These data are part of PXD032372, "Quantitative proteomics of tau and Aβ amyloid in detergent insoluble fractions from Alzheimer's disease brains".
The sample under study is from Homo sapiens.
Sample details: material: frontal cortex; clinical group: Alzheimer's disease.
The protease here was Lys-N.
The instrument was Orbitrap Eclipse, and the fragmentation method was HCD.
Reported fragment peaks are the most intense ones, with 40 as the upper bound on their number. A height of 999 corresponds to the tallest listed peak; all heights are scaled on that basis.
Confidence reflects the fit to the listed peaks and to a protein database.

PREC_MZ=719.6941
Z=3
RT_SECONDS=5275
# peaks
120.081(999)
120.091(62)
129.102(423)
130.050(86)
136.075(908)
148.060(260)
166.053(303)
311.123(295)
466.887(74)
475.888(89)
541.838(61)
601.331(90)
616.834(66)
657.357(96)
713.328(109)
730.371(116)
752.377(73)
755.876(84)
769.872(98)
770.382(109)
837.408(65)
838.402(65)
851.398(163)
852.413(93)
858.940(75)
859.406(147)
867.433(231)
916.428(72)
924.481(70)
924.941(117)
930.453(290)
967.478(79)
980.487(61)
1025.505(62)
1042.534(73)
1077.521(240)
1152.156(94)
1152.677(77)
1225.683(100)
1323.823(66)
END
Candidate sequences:
1. KTASNVEEAFINTAKEIYE 99%
Modified residues: none
Formula: C95H149N23O34
Calculated mass: 2156.0637 Da
Intensity explained: 59%
Cleavages seen: 10 of 18
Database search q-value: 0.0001
Residues whose order the peaks leave open: K1-V6, N12-T13, A14-E16
Explained peaks:
imm F: 120.081
y1-H2O: 130.050
imm Y: 136.075
y1: 148.060
y2: 311.123
b6: 601.331
b7: 730.371
y6: 752.377
y13-H2O 2+: 769.872
b8: 859.406
b16 2+: 867.433
b9: 930.453
y8: 967.478
b10: 1077.521